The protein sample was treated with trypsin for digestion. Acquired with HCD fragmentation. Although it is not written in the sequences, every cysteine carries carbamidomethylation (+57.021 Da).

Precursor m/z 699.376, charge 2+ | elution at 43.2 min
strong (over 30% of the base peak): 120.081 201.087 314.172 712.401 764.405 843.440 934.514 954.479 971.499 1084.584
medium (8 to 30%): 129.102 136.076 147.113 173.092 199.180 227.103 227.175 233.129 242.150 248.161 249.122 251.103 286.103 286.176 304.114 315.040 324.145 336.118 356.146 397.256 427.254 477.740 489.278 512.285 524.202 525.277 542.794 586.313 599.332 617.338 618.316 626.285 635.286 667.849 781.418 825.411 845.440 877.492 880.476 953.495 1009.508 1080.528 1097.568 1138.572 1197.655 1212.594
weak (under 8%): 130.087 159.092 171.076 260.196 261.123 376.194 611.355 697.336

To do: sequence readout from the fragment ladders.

The neutral mass calculated from the precursor m/z 699.376 and charge 2+ is 1396.737 Da.

y ladder from the C-terminus, baseline water + proton = 19.018:
y1 147.113: +128.095 = K
y2 260.196: +113.083 = L/I
y3 397.256: +137.060 = H
y4 512.285: +115.029 = D
y5 611.355: +99.070 = V
y6 712.401: +101.046 = T
y7 843.440: +131.039 = M
y8 971.499: +128.059 = Q
y9 1084.584: +113.085 = L/I
y10 1197.655: +113.071 = L/I
Step from the final y ion to the whole peptide (MH+): 200.09 = tentatively A + E, order unknown

Reading from the N-terminal end, the b series starts at a proton (1.007):
b2 201.087: +200.080 = tentatively A + E, order unknown
b3 314.172: +113.085 = L/I
b4 427.254: +113.082 = L/I
b ion 1138.572: +711.318 = a gap, not read here
From the last b ion to the whole peptide (MH+, less water): 241.16 = tentatively K + L/I, or L/I + Q, order unknown

Combined: <200.080>LLQMTVDHLK. These steps give only the mass of each gap. Each L may be isoleucine.

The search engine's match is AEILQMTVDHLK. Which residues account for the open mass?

200.080 = AE (calculated 200.080)
Whole peptide: calculated 1396.738 Da, measured 1396.737.

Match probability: 0.99
Ions assigned: y1 147.113; y2 260.196; y3 397.256; y4 512.285; y5 611.355; y6 712.401; y7 843.440; y8 971.499; y9 1084.584; y9++ 542.794; y10 1197.655; y10++ 599.332; b2 201.087; b3 314.172; b4 427.254; b10 1138.572; y1-H2O 129.102; y1-NH3 130.087; y8-H2O 953.495; y8-NH3 954.479; y8-NH3++ 477.740; a2 173.092; a3 286.176; internal-IL-CO 199.180; internal-IL 227.175; internal-LQ 242.150